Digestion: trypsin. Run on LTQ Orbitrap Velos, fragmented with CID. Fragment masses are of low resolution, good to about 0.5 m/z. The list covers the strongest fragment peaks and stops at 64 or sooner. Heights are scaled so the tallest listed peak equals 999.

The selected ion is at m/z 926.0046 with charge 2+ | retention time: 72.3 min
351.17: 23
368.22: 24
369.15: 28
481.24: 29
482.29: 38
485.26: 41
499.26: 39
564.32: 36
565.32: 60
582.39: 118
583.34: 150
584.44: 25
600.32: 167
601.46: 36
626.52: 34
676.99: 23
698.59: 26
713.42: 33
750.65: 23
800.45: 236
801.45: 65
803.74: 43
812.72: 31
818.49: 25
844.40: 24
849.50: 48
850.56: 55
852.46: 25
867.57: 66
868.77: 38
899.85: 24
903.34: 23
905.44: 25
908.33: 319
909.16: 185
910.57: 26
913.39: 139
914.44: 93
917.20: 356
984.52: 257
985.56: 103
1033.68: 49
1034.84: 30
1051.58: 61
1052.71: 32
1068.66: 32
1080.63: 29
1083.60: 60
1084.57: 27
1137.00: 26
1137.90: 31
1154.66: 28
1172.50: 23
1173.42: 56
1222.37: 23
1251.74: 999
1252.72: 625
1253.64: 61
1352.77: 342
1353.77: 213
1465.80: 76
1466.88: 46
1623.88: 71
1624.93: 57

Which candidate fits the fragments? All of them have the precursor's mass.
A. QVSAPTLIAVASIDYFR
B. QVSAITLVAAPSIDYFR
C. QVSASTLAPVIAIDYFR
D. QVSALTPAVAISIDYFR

Select D (QVSALTPAVAISIDYFR).

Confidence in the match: 0.99
Annotated peaks: 368.22 b4-H2O; 369.15 b4-NH3; 481.24 b5-H2O; 482.29 b5-NH3; 485.26 y3; 499.26 b5; 582.39 b6-H2O; 583.34 b6-NH3; 584.44 b6-NH3 isotope; 600.32 y4 or b6; 676.99 y12 2+; 713.42 y5; 800.45 y6; 801.45 y6 isotope; 849.50 b9-H2O; 850.56 b9-NH3; 867.57 b9; 868.77 b9 isotope; 910.57 a10; 913.39 y7; 914.44 y7 isotope; 917.20 p-H2O 2+; 984.52 y8; 985.56 y8 isotope; 1033.68 b11-H2O; 1034.84 b11-H2O isotope; 1051.58 b11; 1052.71 b11 isotope; 1083.60 y9; 1084.57 y9 isotope; 1154.66 y10; 1251.74 y11 or b13; 1352.77 y12; 1353.77 y12 isotope; 1465.80 y13; 1466.88 y13 isotope; 1623.88 y15; 1624.93 y15 isotope